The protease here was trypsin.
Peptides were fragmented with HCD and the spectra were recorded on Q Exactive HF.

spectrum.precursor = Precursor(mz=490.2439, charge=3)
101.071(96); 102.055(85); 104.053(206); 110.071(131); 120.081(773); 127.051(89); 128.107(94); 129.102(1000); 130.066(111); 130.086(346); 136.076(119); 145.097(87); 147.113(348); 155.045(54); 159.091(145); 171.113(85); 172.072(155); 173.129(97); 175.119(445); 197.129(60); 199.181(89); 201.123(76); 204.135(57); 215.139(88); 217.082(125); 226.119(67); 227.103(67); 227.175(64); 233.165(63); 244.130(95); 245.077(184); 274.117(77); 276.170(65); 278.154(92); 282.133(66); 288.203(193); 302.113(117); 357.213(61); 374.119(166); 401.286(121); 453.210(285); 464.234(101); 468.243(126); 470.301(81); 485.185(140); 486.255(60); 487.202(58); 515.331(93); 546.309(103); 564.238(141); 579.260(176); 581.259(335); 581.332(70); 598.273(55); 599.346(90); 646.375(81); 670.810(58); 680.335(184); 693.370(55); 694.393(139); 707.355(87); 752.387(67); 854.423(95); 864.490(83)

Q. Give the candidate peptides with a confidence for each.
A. KDEELFKDWMK - near certain, 99%

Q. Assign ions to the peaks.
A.
- y1, 147.113
- y2, 278.154
- y3, 464.234
- y4, 579.260
- y5, 707.355
- y6, 854.423
- y10^2, 670.810
- b2, 244.130
- y1-H2O, 129.102
- y1-NH3, 130.086
- b2-H2O, 226.119
- b2-NH3, 227.103
- b4-NH3, 485.185
- b5-NH3, 598.273
- internal-DEE, 374.119
- internal-DEEL, 487.202
- Imm-E, 102.055
- Imm-M, 104.053
- Imm-F, 120.081
- Imm-W, 159.091